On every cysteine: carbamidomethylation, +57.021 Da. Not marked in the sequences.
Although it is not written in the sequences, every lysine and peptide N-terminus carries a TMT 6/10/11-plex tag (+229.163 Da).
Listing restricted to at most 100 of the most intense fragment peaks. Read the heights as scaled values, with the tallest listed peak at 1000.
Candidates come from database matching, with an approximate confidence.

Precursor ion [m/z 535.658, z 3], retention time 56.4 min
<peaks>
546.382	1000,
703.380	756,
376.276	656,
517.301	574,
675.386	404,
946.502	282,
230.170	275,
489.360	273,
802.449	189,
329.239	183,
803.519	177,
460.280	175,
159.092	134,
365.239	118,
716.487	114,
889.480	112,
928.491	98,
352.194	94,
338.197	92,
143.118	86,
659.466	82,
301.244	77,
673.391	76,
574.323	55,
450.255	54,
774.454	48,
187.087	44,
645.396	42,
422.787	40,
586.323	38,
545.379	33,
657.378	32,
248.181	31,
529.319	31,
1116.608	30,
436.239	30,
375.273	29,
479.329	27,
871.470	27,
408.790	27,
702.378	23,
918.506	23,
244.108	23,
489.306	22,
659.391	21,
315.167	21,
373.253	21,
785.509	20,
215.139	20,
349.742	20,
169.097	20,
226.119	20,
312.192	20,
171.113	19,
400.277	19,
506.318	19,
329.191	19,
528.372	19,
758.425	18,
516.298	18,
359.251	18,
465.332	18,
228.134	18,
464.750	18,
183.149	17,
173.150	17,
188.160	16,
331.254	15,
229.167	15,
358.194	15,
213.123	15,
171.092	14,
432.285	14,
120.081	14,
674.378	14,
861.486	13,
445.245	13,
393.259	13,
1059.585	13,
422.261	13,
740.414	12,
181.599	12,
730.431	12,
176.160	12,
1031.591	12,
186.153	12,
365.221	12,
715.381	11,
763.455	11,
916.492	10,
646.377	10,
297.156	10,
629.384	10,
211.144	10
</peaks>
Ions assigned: 143.118 [int. GL-CO], 159.092 [immonium W], 171.113 [int. GL], 228.134 [int. GLG], 230.170 [whole tag], 244.108 [int. GW], 301.244 [a1+], 315.167 [int. SGLG], 329.239 [b1+], 359.251 [y1-NH3+], 376.276 [y1+], 393.259 [y6-H2O++], 432.285 [a2+], 460.280 [b2+], 489.306 [a3+], 489.360 [y2+], 517.301 [b3+], 528.372 [y3-H2O+], 546.382 [y3+], 659.466 [y4+], 675.386 [a4+], 703.380 [b4+], 716.487 [y5+], 774.454 [a5+], 785.509 [y6-H2O+], 802.449 [b5+], 803.519 [y6+], 861.486 [a6+], 871.470 [b6-H2O+], 889.480 [b6+], 918.506 [a7+], 928.491 [b7-H2O+], 946.502 [b7+], 1031.591 [a8+], 1059.585 [b8+], 1116.608 [b9+]
Sequence: VMGWVSGLGLK
Estimated confidence: high
Mods: only the fixed ones
Chemical formula: C69[13C]8H127N15[15N]2O17S
Theoretical neutral mass: 1603.9526 Da
Explained intensity: 80%
Cleavages seen: 10 of 10
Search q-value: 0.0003
Precursor neutral mass: 1603.952 Da

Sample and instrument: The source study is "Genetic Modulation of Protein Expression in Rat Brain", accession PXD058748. The biological source of the sample is Rattus norvegicus. Sample details: material: whole brain. The proteins underwent trypsin digestion. The spectra come from Orbitrap Fusion, and fragmentation was by HCD.